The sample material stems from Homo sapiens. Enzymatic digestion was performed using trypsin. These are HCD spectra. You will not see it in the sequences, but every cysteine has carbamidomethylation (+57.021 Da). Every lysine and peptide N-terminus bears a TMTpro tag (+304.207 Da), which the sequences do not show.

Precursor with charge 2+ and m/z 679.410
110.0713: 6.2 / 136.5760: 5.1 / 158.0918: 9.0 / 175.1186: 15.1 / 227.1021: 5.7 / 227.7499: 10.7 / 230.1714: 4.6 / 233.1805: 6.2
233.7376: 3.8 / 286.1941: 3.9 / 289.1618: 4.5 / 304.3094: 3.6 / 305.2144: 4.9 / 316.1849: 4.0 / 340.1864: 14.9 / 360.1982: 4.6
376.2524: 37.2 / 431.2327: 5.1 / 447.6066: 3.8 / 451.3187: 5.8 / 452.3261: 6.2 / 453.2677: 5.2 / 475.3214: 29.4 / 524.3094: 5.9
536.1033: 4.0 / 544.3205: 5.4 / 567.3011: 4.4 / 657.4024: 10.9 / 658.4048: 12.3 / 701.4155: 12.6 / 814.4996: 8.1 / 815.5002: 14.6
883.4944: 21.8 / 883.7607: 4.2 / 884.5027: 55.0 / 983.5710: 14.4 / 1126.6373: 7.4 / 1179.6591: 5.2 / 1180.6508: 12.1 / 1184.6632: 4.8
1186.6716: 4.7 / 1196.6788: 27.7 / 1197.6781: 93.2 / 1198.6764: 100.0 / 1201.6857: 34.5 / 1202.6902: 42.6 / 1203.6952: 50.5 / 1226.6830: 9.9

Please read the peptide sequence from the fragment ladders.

Precursor: m/z 679.410; charge: 2+; neutral mass: 1356.805 Da.

y ions in order from the C-terminus, measured from water plus a proton (19.018):
y1 175.1186: +156.1008 = R
y? 289.1618: +114.0432 = tentatively N, or G + G
y? 360.1982: +71.0364 = A
y? 431.2327: +71.0345 = A
y? 544.3205: +113.0878 = L/I
y? 657.4024: +113.0819 = L/I
y? 883.4944: +226.0920 = a mass that would fit E + P
Gap from the last y ion to MH+: 474.32 = a mass that would fit A + V, or G + L/I, after taking off the terminal +304.21

Stepping through the b ions from the N-terminus, beginning from a proton (1.007):
b1 376.2524: +375.2451 = A with the terminal +304.21
b2 475.3214: +99.0690 = V
b4 701.4155: +226.0941 = a mass that would fit E + P
b5 814.4996: +113.0841 = L/I

That gives AV[gap 226.0941]LLAA[gap 114.0432]R; these steps do not settle the rest. Each L may be isoleucine.

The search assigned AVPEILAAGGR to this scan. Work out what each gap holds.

226.0941 = PE (calculated 226.095)
114.0432 = GG (calculated 114.043)
Whole peptide: calculated 1356.805 Da, measured 1356.805.

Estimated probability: 0.99
Fragment assignments: {"376.2524": "b1", "475.3214": "b2", "883.4944": "y9", "175.1186": "y1", "340.1864": "PEI internal", "701.4155": "b4", "657.4024": "y7", "158.0918": "y1-NH3", "814.4996": "b5", "524.3094": "PEILA internal", "544.3205": "y6", "453.2677": "PEIL internal", "431.2327": "y5", "305.2144": "whole tag", "360.1982": "y4", "289.1618": "y3"}